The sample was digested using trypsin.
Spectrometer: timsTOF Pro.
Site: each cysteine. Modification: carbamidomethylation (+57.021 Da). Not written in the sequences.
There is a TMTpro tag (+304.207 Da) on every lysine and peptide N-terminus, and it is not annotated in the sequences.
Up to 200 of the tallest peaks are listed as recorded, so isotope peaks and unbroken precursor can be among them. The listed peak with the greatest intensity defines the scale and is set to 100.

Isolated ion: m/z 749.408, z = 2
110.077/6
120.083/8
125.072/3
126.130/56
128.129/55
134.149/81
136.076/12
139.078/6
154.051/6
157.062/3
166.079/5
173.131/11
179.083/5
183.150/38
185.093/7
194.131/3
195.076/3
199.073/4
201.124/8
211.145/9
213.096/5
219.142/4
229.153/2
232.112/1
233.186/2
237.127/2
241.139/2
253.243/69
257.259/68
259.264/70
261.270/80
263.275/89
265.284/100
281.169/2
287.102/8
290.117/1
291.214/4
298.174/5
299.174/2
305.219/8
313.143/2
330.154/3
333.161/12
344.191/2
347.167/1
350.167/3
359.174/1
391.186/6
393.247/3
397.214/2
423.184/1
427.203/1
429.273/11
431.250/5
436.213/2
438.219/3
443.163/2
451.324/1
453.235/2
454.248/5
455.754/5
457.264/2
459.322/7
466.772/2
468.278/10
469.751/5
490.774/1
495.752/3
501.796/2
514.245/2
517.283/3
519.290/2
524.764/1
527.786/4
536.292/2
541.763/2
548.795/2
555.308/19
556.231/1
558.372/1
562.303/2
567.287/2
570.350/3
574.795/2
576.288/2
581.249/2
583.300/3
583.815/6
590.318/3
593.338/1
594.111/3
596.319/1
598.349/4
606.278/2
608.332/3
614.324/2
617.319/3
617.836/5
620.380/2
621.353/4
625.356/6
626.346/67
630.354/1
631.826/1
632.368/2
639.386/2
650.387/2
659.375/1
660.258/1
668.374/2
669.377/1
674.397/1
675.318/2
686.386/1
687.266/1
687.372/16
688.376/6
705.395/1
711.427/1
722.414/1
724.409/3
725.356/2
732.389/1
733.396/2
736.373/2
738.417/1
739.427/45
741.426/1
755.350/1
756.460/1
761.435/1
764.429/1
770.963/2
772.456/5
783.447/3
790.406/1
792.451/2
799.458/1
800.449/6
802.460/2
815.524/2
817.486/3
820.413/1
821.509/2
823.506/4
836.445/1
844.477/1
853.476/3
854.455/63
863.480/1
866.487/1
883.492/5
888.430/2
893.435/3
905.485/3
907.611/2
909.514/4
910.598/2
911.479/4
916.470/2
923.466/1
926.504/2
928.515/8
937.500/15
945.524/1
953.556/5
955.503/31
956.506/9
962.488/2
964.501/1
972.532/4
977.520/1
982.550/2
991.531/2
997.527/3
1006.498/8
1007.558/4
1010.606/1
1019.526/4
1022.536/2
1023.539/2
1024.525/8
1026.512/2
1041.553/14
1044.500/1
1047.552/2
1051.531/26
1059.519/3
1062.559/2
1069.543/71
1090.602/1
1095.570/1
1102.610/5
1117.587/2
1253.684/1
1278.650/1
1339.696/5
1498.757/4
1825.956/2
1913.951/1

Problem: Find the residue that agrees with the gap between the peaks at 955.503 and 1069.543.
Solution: For a gap of 114.040, the match is asparagine (N), with residue mass 114.043.

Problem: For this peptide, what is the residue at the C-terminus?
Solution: Leucine or isoleucine (L/I).

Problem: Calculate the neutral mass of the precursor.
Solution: By the relation M = (m/z − 1.00728) × 2, M is 1496.801 Da.

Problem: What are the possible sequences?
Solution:
  YSALDTNPLSL [99%]

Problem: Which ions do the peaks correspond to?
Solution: 134.149 (tag reporter), 1069.543 (b7), 626.346 (b3), 854.455 (b5), 126.130 (tag reporter), 128.129 (tag reporter), 739.427 (b4), 955.503 (b6), 1051.531 (b7-H2O), 555.308 (b2), 937.500 (b6-H2O), 1041.553 (a7), 136.076 (imm(Y)), 429.273 (y4), 468.278 (b1), 956.506 (b6 isotope), 201.124 (y2-H2O), 298.174 (int PLS), 598.349 (a3), 608.332 (b3-H2O), 299.174 (int PLS isotope), 836.445 (b5-H2O)

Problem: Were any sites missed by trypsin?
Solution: None.

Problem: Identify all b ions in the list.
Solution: b1, b2, b3, b4, b5, b6 and b7.

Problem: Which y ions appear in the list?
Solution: y4.